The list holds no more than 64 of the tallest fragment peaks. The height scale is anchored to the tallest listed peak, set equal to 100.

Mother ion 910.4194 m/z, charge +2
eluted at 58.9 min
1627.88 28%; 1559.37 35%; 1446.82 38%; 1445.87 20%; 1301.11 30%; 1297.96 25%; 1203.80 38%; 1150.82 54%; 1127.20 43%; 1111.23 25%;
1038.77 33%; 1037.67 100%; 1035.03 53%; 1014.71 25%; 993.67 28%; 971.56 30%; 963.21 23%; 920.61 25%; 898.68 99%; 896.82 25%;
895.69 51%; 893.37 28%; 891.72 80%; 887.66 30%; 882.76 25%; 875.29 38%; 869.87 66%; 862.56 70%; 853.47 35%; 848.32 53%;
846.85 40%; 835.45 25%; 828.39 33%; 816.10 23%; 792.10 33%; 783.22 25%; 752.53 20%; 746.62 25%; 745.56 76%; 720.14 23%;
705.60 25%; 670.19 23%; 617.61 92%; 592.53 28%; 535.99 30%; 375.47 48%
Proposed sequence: M(+15.99)VEM(+15.99)FLEYQNQISR
Match probability: 90%
Alternative assignments: n/a
Elemental formula: C78H122N20O26S2 | Bond coverage: 6 of 13 | Source protein: Kinetochore protein Spc25 (SPC25, Q9HBM1) | Position in protein: 57-70 | Species: Homo sapiens | Measured neutral mass: 1818.824 Da | Order not fixed by the main ion series: M1-M4, E7-Y8, N10-Q11, I12-R14
Marked peaks: 375.47 -> y3 | 617.61 -> y5 | 745.56 -> y6 | 746.62 -> y6 13C | 1037.67 -> y8 | 1038.77 -> y8 13C | 1150.82 -> y9 | 1203.80 -> b9 | 1297.96 -> y10 | 1445.87 -> b11 | 1627.88 -> b13-18

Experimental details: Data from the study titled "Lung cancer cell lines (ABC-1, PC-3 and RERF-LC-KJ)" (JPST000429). Source species: Homo sapiens. The sample: strain: PC-3; material: cells; health: lung adenocarcinoma. enzyme=trypsin. Fragment spectra were generated by CID and measured on LTQ Orbitrap. Low-resolution MS/MS; allow 0.5 m/z on fragment masses.